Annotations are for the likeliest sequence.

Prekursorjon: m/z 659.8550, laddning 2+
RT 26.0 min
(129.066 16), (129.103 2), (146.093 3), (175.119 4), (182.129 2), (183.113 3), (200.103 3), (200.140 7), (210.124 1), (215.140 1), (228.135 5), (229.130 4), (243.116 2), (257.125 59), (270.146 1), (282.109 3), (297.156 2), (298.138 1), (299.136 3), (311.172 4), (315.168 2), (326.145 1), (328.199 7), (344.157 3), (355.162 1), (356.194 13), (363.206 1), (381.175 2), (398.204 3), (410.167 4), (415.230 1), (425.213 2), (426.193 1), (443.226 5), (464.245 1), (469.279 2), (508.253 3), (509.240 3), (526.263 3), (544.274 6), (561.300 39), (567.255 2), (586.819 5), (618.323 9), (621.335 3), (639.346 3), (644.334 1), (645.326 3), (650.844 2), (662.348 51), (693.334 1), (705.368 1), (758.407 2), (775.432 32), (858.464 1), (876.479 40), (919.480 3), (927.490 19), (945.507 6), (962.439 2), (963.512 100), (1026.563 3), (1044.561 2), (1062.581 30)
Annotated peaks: 175.119 (y1+) | 464.245 (y4+) | 561.300 (y5+) | 662.348 (y6+) | 775.432 (y7+) | 876.479 (y8+) | 963.512 (y9+) | 1062.581 (y10+) | 129.066 (b2+) | 257.125 (b3+) | 356.194 (b4+) | 443.226 (b5+) | 544.274 (b6+) | 758.407 (b8+) | 644.334 (y6-H2O+) | 645.326 (y6-NH3+) | 858.464 (y8-H2O+) | 945.507 (y9-H2O+) | 1044.561 (y10-H2O+) | 586.819 (y11-H2O++) | 425.213 (b5-H2O+) | 526.263 (b6-H2O+) | 639.346 (b7-H2O+) | 229.130 (a3+) | 328.199 (a4+) | 415.230 (a5+) | 650.844 (p-H2O++) | 200.103 (internal-AQ) | 200.140 (internal-QV-CO) | 215.140 (internal-TI) | 228.135 (internal-QV) | 297.156 (internal-QVS-H2O) | 315.168 (internal-QVS)
Best hit: GAQVSTITPTSTR, probability 0.99
Chemical formula: C54H95N17O21
Theoretical neutral mass: 1317.6888 Da
Error: +5.0 ppm
Bond coverage: 9 of 12
Organism: Homo sapiens
Precursor neutral mass: 1317.695 Da

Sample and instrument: Material from Homo sapiens was analysed. Peptides were fragmented with HCD.